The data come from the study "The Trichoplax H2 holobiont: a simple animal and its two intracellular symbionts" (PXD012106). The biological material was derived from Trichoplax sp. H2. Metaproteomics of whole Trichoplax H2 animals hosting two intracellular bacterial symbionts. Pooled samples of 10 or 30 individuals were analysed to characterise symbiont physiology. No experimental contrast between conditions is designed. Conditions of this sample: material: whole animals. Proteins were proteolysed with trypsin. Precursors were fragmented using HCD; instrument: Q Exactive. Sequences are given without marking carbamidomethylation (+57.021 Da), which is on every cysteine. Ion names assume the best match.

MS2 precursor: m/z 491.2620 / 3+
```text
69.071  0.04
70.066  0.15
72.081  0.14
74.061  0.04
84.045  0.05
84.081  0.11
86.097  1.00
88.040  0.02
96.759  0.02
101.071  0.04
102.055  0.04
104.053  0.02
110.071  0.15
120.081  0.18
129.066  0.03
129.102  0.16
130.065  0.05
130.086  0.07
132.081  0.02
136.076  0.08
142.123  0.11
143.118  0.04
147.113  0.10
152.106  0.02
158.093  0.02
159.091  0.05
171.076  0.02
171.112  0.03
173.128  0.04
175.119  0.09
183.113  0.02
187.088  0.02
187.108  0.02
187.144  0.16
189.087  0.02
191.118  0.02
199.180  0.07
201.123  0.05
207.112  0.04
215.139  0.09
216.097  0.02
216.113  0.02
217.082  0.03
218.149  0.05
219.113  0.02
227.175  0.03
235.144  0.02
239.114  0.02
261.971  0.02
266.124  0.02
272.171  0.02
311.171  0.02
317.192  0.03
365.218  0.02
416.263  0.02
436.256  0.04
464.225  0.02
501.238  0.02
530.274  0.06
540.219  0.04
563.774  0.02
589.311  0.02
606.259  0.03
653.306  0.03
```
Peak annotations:
147.113 y1
74.061 y1(2+)
218.149 y2
365.218 y3
183.113 y3(2+)
436.256 y4
530.274 y9(2+)
215.139 b2
129.102 y1-H2O
130.086 y1-NH3
201.123 y2-NH3
187.144 a2
191.118 internal-AF-CO
219.113 internal-AF
239.114 internal-TH
266.124 internal-HQ
464.225 internal-PTHQ
70.066 P immonium
84.045 Q-NH3 immonium
84.081 K-NH3 immonium
86.097 L/I immonium
101.071 Q immonium
104.053 M immonium
110.071 H immonium
120.081 F immonium
Leading candidate: ITPTHQMNIAFAK
P(correct): 99%
Calculated mass: 1470.7653 Da
Precursor mass error: -0.8 ppm
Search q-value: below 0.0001
Residues the ladder does not order: I1-T2, P3-T4, H5-I9